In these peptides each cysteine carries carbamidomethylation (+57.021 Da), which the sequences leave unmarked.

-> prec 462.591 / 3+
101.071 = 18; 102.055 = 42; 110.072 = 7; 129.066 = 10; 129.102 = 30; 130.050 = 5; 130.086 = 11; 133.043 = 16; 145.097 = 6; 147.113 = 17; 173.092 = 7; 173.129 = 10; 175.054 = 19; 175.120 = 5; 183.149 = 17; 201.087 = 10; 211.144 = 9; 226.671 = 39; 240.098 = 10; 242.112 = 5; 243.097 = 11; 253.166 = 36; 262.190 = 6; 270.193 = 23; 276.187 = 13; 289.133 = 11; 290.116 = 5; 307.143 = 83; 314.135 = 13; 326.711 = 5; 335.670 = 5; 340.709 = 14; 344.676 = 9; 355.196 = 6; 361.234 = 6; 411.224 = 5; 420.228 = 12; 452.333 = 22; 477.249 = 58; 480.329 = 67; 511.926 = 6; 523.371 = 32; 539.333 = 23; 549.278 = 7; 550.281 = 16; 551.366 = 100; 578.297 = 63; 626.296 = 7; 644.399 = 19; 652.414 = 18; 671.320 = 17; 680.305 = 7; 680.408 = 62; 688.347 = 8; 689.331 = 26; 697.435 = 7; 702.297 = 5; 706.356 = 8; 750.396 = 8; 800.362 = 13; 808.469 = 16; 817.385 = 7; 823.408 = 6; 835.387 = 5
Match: IRPIAEQTGICK
Est. probability: 0.99
PTMs: only the fixed ones
Monoisotopic mass: 1384.7497 Da
Explained intensity: 75%
Bond coverage: 9 of 11
Source protein: Lysine-specific demethylase 5B (KDM5B, Q9UGL1)
Measured neutral mass: 1384.751 Da
Residues the ladder does not order: I1-R2, P3-I4
Explained peaks: 147.113 (y1), 307.143 (y2), 420.228 (y3), 477.249 (y4), 578.297 (y5), 706.356 (y6), 270.193 (b2), 480.329 (b4), 551.366 (b5), 276.187 (b5 2+), 680.408 (b6), 340.709 (b6 2+), 808.469 (b7), 129.102 (y1-H2O), 130.086 (y1-NH3), 289.133 (y2-H2O), 290.116 (y2-NH3), 688.347 (y6-H2O), 689.331 (y6-NH3), 344.676 (y6-H2O 2+), 817.385 (y7-H2O), 550.281 (y10-NH3 2+), 253.166 (b2-NH3), 175.120 (b3-H2O 2+), 452.333 (a4), 523.371 (a5), 652.414 (a6), 173.092 (int(AE-CO)), 183.149 (int(PI-CO)), 201.087 (int(AE)), 211.144 (int(PI)), 411.224 (int(PIAE)), 101.071 (immonium Q), 102.055 (immonium E), 133.043 (immonium C(cam))

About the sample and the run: Sample source (organism): Homo sapiens. The sample: strain: U2OS; treatment: untreated; time: 0 h; extract: His10-SUMO-2 conjugate purification (denaturing). The proteins underwent trypsin digestion. Fragmentation mode: HCD.